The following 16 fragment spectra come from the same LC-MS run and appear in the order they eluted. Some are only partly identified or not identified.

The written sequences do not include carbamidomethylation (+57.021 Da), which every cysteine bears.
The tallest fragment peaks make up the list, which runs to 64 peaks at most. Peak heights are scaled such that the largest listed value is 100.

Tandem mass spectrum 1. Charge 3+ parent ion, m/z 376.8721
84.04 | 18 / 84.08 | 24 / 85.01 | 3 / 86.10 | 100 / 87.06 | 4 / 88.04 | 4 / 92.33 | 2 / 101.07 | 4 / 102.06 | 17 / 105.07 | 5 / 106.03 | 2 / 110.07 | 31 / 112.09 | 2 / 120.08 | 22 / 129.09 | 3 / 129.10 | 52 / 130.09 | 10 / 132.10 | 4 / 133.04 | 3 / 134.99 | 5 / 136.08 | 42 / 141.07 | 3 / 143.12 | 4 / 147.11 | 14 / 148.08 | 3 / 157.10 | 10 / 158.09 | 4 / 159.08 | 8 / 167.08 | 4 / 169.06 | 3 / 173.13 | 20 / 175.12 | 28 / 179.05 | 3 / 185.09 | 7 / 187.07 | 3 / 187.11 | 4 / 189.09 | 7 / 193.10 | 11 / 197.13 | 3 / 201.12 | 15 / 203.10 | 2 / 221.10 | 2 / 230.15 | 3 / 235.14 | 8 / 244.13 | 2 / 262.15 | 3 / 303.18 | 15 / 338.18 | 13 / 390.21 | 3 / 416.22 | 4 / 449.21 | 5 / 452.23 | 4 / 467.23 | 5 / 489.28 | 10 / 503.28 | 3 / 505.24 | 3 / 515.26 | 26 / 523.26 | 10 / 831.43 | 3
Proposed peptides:
  ISPSTKPDGAR - strong, 95%
Monoisotopic mass: 1127.5935 Da
Share of listed intensity explained: 39%
Bonds covered: 5 of 10
Peak labels: immonium L/I at 86.10, y1 at 175.12, y5 at 515.26, immonium K-NH3 at 84.08, a2 at 173.13, b2 at 201.12, y3 at 303.18, y1-NH3 at 158.09, y8^2+ at 416.22, immonium D at 88.04, y8 at 831.43, immonium R-NH3 at 112.09

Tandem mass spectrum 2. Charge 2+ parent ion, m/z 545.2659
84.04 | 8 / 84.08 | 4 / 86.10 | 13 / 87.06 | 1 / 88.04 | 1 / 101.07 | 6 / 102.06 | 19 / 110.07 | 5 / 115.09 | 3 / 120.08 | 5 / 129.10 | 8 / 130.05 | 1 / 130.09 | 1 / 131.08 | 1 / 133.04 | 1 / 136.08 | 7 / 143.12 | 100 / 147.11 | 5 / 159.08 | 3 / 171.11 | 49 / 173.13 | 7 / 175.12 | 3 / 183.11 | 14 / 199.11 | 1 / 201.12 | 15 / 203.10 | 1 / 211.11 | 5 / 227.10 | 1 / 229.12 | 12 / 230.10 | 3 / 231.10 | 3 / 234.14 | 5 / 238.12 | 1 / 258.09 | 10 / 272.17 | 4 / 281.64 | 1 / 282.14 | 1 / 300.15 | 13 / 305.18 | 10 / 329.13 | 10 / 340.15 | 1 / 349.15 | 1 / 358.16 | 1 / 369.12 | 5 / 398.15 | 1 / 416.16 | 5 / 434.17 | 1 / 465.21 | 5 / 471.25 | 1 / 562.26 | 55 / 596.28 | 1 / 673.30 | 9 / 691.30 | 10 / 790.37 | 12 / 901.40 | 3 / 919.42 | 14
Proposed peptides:
  AVEVEPCASK - very strong, 99%
Monoisotopic mass: 1088.5172 Da
Share of listed intensity explained: 83%
Bonds covered: 8 of 9
Peak labels: a2 at 143.12, y5 at 562.26, b2 at 171.11, immonium E at 102.06, internal VE-CO at 201.12, y8 at 919.42, b3 at 300.15, y7 at 790.37, internal VE at 229.12, y3 at 305.18, internal PCA at 329.13, internal PC at 258.09, y6 at 691.30, y6-H2O at 673.30, immonium E-H2O at 84.04, y1-H2O at 129.10, y1 at 147.11, y4 at 465.21, internal PCAS at 416.16, internal VE-H2O at 211.11, y2 at 234.14, immonium K-NH3 at 84.08, y8-H2O at 901.40, internal AS at 159.08, internal PC-CO at 230.10, b3-H2O at 282.14, internal EP-CO at 199.11, immonium C(cam) at 133.04, internal EVE-H2O at 340.15, internal EP at 227.10, y1-NH3 at 130.09, internal AS-CO at 131.08, internal EVE at 358.16, y5^2+ at 281.64

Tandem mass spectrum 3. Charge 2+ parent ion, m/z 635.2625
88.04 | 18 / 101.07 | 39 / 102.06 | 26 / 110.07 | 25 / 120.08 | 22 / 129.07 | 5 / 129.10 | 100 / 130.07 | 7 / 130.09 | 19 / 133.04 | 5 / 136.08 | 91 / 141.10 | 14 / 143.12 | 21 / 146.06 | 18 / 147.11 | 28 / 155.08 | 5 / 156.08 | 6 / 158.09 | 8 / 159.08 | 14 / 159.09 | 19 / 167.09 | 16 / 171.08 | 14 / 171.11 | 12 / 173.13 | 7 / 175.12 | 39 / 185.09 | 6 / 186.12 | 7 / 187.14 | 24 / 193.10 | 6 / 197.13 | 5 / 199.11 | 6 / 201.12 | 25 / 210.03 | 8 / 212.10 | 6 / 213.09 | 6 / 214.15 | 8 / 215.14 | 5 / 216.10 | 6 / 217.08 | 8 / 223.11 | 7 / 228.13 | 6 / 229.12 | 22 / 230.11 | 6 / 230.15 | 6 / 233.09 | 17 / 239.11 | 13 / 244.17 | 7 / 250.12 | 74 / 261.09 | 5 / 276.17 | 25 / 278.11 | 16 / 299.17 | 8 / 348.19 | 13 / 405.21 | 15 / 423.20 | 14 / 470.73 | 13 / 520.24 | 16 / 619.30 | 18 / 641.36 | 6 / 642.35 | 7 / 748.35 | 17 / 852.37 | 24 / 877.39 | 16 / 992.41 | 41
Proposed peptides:
  NYDEEVDETR - very strong, 99%
Monoisotopic mass: 1268.5157 Da
Share of listed intensity explained: 38%
Bonds covered: 8 of 9
Peak labels: immonium Y at 136.08, a2 at 250.12, y8 at 992.41, y1 at 175.12, immonium E at 102.06, y2 at 276.17, immonium D at 88.04, y5 at 619.30, y6 at 748.35, y7 at 877.39, b2 at 278.11, y4 at 520.24, y3 at 405.21, y1-NH3 at 158.09, b2-NH3 at 261.09

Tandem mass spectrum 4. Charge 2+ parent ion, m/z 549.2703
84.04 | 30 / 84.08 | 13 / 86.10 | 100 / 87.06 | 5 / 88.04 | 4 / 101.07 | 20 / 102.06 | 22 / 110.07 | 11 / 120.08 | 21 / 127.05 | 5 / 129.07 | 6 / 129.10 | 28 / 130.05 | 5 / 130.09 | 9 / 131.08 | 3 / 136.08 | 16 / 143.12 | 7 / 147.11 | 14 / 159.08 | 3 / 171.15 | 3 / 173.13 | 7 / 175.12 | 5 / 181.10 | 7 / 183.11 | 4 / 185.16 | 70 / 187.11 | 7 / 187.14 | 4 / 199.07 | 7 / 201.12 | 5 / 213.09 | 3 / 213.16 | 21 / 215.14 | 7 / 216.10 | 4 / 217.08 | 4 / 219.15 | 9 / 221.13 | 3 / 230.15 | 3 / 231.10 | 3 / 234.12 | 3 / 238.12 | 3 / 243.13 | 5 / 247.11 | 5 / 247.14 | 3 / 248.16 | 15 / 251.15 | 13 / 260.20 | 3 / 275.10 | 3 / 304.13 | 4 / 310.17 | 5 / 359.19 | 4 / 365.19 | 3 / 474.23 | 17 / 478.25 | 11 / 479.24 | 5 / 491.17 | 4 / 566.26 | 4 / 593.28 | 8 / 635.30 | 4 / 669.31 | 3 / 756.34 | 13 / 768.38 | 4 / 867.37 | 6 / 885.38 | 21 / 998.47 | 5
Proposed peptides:
  VLEYDTETK - very strong, 99%
Monoisotopic mass: 1096.5288 Da
Share of listed intensity explained: 66%
Bonds covered: 7 of 8
Peak labels: immonium L/I at 86.10, a2 at 185.16, immonium E-H2O at 84.04, y1-H2O at 129.10, immonium E at 102.06, b2 at 213.16, y7 at 885.38, immonium Y at 136.08, y2 at 248.16, y1 at 147.11, y6 at 756.34, immonium K-NH3 at 84.08, y4 at 478.25, y1-NH3 at 130.09, y5 at 593.28, internal DT-H2O at 199.07, internal LE-CO at 215.14, y7-H2O at 867.37, y8 at 998.47, internal LE at 243.13, y3-H2O at 359.19, internal DT at 217.08, immonium D at 88.04, internal TE at 231.10, y2-H2O at 230.15, internal TE-H2O at 213.09

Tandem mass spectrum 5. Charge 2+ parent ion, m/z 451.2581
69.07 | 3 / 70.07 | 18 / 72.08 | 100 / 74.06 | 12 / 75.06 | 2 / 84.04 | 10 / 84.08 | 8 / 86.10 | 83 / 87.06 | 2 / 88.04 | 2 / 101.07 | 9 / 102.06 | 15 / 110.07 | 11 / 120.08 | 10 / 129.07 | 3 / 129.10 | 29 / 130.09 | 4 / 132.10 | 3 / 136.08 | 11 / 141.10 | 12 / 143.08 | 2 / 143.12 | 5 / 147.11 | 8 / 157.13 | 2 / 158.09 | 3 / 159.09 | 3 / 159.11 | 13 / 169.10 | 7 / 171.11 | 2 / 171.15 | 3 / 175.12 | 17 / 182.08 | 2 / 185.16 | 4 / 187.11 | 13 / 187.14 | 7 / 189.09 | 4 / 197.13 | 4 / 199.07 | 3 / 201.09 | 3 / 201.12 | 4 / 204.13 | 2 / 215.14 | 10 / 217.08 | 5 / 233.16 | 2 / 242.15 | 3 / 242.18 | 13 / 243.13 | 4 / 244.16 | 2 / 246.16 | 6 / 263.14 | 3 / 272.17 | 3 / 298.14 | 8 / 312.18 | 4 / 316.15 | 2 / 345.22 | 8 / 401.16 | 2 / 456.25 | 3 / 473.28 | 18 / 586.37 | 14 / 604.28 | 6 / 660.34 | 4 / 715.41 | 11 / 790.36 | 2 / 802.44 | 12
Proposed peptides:
  VSEIQVAR - very strong, 99%
Monoisotopic mass: 900.5029 Da
Share of listed intensity explained: 65%
Bonds covered: 7 of 7
Peak labels: immonium V at 72.08, immonium L/I at 86.10, y4 at 473.28, y1 at 175.12, immonium E at 102.06, y5 at 586.37, b2 at 187.11, a2 at 159.11, y7 at 802.44, y6 at 715.41, immonium E-H2O at 84.04, internal EI-CO at 215.14, immonium Q at 101.07, y3 at 345.22, b3-H2O at 298.14, b2-H2O at 169.10, y2 at 246.16, internal VA-CO at 143.12, internal SE at 217.08, internal EI at 243.13, internal SE-CO at 189.09, internal IQ at 242.15, y1-NH3 at 158.09, y4-NH3 at 456.25, internal SE-H2O at 199.07, internal VA at 171.11, b3 at 316.15

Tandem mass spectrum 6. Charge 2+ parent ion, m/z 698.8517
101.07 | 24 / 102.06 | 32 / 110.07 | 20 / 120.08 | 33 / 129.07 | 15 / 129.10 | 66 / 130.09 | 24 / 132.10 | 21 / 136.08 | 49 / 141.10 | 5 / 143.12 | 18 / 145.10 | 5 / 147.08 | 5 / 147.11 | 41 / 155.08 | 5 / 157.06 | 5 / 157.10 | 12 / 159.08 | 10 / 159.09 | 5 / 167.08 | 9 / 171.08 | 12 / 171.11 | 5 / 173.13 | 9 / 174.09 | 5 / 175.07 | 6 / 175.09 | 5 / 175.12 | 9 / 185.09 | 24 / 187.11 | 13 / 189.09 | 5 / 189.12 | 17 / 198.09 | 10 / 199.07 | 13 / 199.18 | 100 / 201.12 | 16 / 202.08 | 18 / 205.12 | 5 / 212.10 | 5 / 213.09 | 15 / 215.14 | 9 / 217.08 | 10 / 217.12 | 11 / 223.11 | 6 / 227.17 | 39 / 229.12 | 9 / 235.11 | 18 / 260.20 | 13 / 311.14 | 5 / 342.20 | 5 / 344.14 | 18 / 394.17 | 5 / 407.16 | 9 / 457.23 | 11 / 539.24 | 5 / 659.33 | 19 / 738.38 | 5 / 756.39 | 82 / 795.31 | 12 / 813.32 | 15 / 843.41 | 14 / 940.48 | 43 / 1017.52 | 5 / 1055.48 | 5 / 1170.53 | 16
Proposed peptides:
  ILDDPSPPASGEAK - very strong, 99%
Monoisotopic mass: 1395.6882 Da
Share of listed intensity explained: 49%
Bonds covered: 7 of 13
Peak labels: a2 at 199.18, y8 at 756.39, y1-H2O at 129.10, y10 at 940.48, y1 at 147.11, b2 at 227.17, immonium E at 102.06, y1-NH3 at 130.09, y7 at 659.33, internal LDD at 344.14, y12 at 1170.53, y2-NH3 at 201.12, y9 at 843.41, b4 at 457.23, b3 at 342.20, internal PPASGE at 539.24

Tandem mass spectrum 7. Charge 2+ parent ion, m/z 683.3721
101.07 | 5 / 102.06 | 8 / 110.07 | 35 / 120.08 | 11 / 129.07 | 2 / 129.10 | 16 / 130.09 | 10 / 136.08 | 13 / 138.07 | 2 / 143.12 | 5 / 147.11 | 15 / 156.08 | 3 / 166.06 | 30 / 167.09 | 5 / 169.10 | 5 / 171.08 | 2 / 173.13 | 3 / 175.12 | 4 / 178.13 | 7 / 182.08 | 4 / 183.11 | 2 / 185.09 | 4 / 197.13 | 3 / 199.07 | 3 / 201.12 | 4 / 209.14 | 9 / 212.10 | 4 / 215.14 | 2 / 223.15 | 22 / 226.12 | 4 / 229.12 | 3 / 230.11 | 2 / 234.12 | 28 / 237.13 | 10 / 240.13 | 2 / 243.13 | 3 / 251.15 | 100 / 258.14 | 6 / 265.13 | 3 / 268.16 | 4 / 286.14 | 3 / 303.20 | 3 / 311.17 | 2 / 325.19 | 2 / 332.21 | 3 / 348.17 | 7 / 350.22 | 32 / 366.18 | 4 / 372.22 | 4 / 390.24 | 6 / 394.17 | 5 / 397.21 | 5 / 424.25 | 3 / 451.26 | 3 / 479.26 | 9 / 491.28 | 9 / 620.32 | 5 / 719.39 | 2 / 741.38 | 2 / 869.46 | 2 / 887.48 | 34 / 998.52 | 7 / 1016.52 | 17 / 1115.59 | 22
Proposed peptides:
  LHVEPAVETSGVK - very strong, 99%
Monoisotopic mass: 1364.7300 Da
Share of listed intensity explained: 70%
Bonds covered: 9 of 12
Peak labels: b2 at 251.15, immonium H at 110.07, y9 at 887.48, b3 at 350.22, y11 at 1115.59, a2 at 223.15, y10 at 1016.52, y1-H2O at 129.10, y1 at 147.11, y1-NH3 at 130.09, internal HV at 237.13, b4 at 479.26, internal HV-CO at 209.14, y5 at 491.28, immonium E at 102.06, internal HVE-H2O at 348.17, y10-H2O at 998.52, y4 at 390.24, internal PA at 169.10, internal VEPA at 397.21, y6 at 620.32, internal VE-CO at 201.12, internal HVE at 366.18, y4-H2O at 372.22, internal PAV at 268.16, internal VE at 229.12, b3-H2O at 332.21, y3 at 303.20, a4 at 451.26, y7 at 719.39, y9-H2O at 869.46

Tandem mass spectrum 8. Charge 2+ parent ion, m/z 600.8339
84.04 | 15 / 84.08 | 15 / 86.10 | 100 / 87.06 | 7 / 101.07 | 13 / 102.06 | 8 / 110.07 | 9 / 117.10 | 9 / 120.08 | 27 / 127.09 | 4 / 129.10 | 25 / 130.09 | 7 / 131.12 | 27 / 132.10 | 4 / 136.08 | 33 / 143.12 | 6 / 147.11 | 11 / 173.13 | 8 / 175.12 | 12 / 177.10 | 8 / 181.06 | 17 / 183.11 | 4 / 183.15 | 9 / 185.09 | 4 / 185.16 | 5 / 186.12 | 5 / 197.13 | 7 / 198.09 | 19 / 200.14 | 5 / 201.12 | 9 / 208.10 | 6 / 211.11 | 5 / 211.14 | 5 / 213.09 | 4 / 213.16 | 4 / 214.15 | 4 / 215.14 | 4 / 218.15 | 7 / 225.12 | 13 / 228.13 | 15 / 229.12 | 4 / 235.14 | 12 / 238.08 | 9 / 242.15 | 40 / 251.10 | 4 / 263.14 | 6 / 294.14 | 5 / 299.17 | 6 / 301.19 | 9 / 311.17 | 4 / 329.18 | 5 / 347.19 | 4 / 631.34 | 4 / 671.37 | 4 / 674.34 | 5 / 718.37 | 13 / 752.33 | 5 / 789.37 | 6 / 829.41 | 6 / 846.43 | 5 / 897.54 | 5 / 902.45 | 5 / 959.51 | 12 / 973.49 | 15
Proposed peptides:
  LQLQSGNIEAK - very strong, 99%
Monoisotopic mass: 1199.6510 Da
Share of listed intensity explained: 47%
Bonds covered: 7 of 10
Peak labels: immonium L/I at 86.10, b2 at 242.15, y1-H2O at 129.10, immonium K-NH3 at 84.08, immonium E-H2O at 84.04, b2-NH3 at 225.12, immonium Q at 101.07, y7 at 718.37, y9 at 959.51, y1 at 147.11, y2-NH3 at 201.12, immonium E at 102.06, immonium N at 87.06, y2 at 218.15, y1-NH3 at 130.09, y8-NH3 at 829.41, y8 at 846.43, y2-H2O at 200.14, y3-H2O at 329.18, a2 at 214.15, y3 at 347.19, y6 at 631.34
Further peaks fit a co-eluting peptide: VQALDEEIQR, 2+, precursor 600.81. Ions: y1 at 175.12, b2 at 228.13, b3 at 299.17, y5 at 674.34, y6 at 789.37, y7 at 902.45, y8 at 973.49

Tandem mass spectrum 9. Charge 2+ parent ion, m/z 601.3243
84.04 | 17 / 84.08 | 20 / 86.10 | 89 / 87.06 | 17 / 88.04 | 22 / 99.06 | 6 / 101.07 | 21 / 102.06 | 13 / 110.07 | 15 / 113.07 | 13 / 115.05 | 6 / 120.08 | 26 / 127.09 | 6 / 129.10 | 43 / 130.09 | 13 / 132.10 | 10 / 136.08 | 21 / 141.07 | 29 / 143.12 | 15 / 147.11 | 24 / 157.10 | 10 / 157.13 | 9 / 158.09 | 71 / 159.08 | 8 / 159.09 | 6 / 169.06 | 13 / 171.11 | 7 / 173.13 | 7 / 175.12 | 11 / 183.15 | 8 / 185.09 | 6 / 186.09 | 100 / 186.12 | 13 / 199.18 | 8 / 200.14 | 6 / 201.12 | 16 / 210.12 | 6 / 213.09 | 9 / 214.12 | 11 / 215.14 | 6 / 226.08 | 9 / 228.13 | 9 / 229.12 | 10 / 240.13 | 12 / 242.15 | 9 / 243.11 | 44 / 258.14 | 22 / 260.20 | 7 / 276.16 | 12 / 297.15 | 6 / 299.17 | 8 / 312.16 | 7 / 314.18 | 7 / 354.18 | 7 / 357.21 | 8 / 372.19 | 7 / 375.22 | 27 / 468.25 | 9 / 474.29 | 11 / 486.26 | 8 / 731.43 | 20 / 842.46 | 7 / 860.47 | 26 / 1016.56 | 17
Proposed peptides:
  NAGVEGSLVVEK - very strong, 99%
Monoisotopic mass: 1200.6350 Da
Share of listed intensity explained: 63%
Bonds covered: 8 of 11
Peak labels: b2 at 186.09, immonium L/I at 86.10, a2 at 158.09, b3 at 243.11, y1-H2O at 129.10, y3 at 375.22, y8 at 860.47, y1 at 147.11, y2-H2O at 258.14, y7 at 731.43, immonium K-NH3 at 84.08, immonium E-H2O at 84.04, a1 at 87.06, y10 at 1016.56, internal SL at 201.12, b2-NH3 at 169.06, y1-NH3 at 130.09, immonium E at 102.06, y2 at 276.16, y4 at 474.29, internal VE at 229.12, internal GV at 157.10, internal AGV at 228.13, b3-NH3 at 226.08, y3-H2O at 357.21, y8-H2O at 842.46, internal SL-CO at 173.13

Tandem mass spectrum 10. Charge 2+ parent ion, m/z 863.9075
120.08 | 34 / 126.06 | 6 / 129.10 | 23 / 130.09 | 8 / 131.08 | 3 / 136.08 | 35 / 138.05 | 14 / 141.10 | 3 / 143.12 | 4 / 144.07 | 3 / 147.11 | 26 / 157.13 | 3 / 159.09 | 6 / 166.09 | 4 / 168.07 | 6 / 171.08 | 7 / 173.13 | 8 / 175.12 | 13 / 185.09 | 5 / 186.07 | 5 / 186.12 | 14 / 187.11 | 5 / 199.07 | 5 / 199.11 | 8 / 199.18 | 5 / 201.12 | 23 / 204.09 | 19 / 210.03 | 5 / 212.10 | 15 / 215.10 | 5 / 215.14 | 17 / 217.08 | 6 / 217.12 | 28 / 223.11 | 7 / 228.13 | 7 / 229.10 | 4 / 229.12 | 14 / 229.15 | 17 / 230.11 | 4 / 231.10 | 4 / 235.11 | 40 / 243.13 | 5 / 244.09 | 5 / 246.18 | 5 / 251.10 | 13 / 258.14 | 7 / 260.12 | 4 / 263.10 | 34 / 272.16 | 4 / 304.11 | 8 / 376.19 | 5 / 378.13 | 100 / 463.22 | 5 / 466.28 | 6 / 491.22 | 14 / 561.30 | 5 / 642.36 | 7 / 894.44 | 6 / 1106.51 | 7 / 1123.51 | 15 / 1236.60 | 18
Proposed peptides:
  DFDIIDNHDGTHTVK - very strong, 99%
Monoisotopic mass: 1725.7958 Da
Share of listed intensity explained: 55%
Bonds covered: 8 of 14
Peak labels: b3 at 378.13, a2 at 235.11, b2 at 263.10, immonium F at 120.08, y1 at 147.11, internal TV at 201.12, y1-H2O at 129.10, y11 at 1236.60, y2-NH3 at 229.15, y10 at 1123.51, b4 at 491.22, internal DI at 229.12, internal TV-CO at 173.13, y1-NH3 at 130.09, y6 at 642.36, y4-H2O at 466.28, y8 at 894.44, a4 at 463.22, y2 at 246.18

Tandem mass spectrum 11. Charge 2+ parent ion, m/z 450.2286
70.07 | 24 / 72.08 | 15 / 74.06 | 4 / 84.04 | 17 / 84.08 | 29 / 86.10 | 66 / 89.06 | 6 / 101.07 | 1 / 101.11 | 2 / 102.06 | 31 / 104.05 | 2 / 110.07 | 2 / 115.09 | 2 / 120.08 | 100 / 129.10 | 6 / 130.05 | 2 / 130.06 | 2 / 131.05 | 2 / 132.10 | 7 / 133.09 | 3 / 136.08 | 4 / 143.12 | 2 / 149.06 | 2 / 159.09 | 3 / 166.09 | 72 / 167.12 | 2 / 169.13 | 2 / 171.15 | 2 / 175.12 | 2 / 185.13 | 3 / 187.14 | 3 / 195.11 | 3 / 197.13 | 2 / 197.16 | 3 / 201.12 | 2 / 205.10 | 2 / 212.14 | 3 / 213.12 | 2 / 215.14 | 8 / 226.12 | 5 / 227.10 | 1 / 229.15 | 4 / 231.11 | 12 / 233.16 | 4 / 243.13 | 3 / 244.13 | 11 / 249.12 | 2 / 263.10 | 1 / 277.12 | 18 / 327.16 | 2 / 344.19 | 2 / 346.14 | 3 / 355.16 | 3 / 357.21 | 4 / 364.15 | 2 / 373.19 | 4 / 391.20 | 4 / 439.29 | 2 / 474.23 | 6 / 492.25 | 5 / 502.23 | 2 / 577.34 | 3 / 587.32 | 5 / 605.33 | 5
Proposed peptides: unidentified

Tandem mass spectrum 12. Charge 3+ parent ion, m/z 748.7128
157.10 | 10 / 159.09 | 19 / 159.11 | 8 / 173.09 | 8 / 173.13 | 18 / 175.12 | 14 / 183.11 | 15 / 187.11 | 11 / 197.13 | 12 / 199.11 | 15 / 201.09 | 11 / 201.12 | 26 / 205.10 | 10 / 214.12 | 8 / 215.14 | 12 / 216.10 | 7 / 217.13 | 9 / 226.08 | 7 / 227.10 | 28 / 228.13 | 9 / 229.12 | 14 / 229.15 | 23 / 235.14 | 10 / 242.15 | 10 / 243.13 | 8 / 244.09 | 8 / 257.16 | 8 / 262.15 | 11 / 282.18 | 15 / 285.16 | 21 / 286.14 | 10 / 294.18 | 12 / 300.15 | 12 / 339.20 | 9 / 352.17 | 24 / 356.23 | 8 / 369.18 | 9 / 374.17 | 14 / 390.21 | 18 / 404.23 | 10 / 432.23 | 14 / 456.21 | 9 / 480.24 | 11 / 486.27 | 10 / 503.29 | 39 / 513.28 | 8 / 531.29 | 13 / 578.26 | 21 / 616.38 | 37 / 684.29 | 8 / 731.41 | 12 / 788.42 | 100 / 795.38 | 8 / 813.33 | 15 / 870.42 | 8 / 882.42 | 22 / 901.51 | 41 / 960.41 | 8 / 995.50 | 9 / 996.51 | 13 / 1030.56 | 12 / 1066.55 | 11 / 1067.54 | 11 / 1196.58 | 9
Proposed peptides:
  VGVGAFPTEQNNEIGDLLQSR - very strong, 99%
Monoisotopic mass: 2243.1182 Da
Share of listed intensity explained: 42%
Bonds covered: 11 of 20
Peak labels: y7 at 788.42, y8 at 901.51, y4 at 503.29, y5 at 616.38, internal GVGA at 285.16, y3 at 390.21, y1 at 175.12, b6 at 531.29, y6 at 731.41, internal EIG at 300.15, y9 at 1030.56, y2 at 262.15, internal IGD at 286.14, y4-NH3 at 486.27, b2 at 157.10, internal VGA at 228.13, internal PTEQ at 456.21, internal GVG at 214.12, b6-H2O at 513.28, internal PTEQNN at 684.29
Further peaks fit a co-eluting peptide: LSVEALSSLDGEFK, 2+, precursor 747.89. Ions: b2 at 201.12, y2 at 294.18, y4 at 480.24, y7 at 795.38, y8 at 882.42, y9 at 995.50, y10 at 1066.55

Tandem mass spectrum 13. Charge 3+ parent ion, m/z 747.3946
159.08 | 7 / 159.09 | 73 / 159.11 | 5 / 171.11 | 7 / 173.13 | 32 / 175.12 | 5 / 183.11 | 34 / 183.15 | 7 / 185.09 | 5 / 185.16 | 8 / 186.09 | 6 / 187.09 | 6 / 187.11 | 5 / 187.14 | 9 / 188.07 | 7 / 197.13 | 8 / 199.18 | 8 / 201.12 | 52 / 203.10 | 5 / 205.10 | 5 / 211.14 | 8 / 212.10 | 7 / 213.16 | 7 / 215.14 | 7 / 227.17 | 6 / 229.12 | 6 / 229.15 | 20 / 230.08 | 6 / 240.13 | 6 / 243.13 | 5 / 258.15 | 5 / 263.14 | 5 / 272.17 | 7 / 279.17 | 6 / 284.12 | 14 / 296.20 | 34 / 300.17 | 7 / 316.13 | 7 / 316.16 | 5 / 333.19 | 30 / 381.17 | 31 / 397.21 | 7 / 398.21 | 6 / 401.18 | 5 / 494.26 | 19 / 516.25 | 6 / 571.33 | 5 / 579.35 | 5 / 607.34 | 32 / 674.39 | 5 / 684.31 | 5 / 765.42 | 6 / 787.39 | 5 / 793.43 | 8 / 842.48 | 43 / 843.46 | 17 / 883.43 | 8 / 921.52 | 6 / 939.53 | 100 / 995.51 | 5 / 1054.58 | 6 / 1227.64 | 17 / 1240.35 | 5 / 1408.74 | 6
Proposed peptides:
  VTIWASNAGISSNPPADLIWK - strong, 90%
Monoisotopic mass: 2239.1637 Da
Share of listed intensity explained: 72%
Bonds covered: 7 of 20
Peak labels: y8 at 939.53, immonium W at 159.09, b2 at 201.12, y7 at 842.48, b3-H2O at 296.20, b2-H2O at 183.11, a2 at 173.13, internal PPAD at 381.17, y2 at 333.19, internal PPADL at 494.26, y11 at 1227.64, internal PAD at 284.12, internal TI-CO at 187.14, internal TI-H2O at 197.13, b9-NH3 at 883.43, internal LI-CO at 199.18, internal NP at 212.10, internal PADL at 397.21, internal IW-CO at 272.17, internal IW at 300.17, internal AS at 159.08, internal GI at 171.11, internal TI at 215.14, internal LI at 227.17, internal DL at 229.12, internal NA at 186.09, internal GIS-H2O at 240.13, y8-H2O at 921.52, b5 at 571.33, y5 at 674.39, y2-NH3 at 316.16, internal GIS at 258.15

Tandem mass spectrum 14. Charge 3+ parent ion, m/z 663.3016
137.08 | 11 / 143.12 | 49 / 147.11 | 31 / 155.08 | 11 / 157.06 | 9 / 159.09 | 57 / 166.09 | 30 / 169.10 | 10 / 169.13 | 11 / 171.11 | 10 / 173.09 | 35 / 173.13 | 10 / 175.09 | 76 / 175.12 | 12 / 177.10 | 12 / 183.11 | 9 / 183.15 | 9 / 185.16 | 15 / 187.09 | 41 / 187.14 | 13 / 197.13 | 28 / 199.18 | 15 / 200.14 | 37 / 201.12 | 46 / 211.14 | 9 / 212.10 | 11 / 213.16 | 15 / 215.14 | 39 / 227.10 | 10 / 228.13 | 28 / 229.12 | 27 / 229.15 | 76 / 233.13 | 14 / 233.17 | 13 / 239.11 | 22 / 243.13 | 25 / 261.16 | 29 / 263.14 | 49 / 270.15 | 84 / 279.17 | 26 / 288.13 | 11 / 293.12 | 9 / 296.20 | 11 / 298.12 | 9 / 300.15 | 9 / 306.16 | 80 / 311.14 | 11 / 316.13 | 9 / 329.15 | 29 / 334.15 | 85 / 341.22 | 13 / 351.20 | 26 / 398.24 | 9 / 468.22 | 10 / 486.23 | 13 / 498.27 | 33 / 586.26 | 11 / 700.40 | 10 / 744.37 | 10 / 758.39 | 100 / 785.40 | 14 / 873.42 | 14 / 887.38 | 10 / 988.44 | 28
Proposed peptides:
  EWLGPCSGLDDPYFGFK - very strong, 99%
Monoisotopic mass: 1986.8822 Da
Share of listed intensity explained: 22%
Bonds covered: 9 of 16
Peak labels: y6 at 758.39, immonium W at 159.09, y4 at 498.27, y1 at 147.11, y8 at 988.44, y3 at 351.20, y7 at 873.42, b4 at 486.23, a2 at 288.13, b4-H2O at 468.22, b8 at 887.38, b2 at 316.13, b2-H2O at 298.12

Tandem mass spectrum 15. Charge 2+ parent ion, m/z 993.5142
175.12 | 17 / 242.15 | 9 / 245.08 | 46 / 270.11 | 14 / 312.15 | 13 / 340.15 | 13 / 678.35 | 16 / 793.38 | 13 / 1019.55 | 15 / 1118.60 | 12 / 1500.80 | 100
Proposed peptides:
  EDIQPGDIVLIDQFIDR - strong, 90%
Monoisotopic mass: 1985.0106 Da
Share of listed intensity explained: 91%
Bonds covered: 6 of 16
Peak labels: y13 at 1500.80, b2 at 245.08, y1 at 175.12, y5 at 678.35, y8 at 1019.55, internal PGD at 270.11, y6 at 793.38, b3-H2O at 340.15, internal IQ at 242.15

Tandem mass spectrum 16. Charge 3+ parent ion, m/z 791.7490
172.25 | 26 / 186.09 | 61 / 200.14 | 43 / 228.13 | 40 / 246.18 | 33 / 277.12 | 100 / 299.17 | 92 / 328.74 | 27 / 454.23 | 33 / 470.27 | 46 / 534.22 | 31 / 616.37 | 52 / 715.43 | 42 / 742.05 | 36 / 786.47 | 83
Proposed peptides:
  NAIEDGSVVAGAGAFEVAVADALVK - strong, 90%
Monoisotopic mass: 2372.2224 Da
Share of listed intensity explained: 67%
Bonds covered: 6 of 24
Peak labels: internal FE at 277.12, b3 at 299.17, y8 at 786.47, b2 at 186.09, y6 at 616.37, y7 at 715.43, internal VAG at 228.13, y2 at 246.18

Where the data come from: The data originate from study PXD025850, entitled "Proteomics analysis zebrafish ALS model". In terms of species, the sample is from Danio rerio. Larvae lysed, TCA/acetone precipitation, urea, DTT reduction, iodoacetamide alkylation, trypsin digestion, C18 ZipTip cleanup; Easy-nLC II nanoLC on C18 column coupled to Q Exactive, data-dependent top17, 140 min gradient. Sample conditions: material: whole larvae; time: 6 days post fertilization. The digest was prepared with trypsin. Instrument: Q Exactive.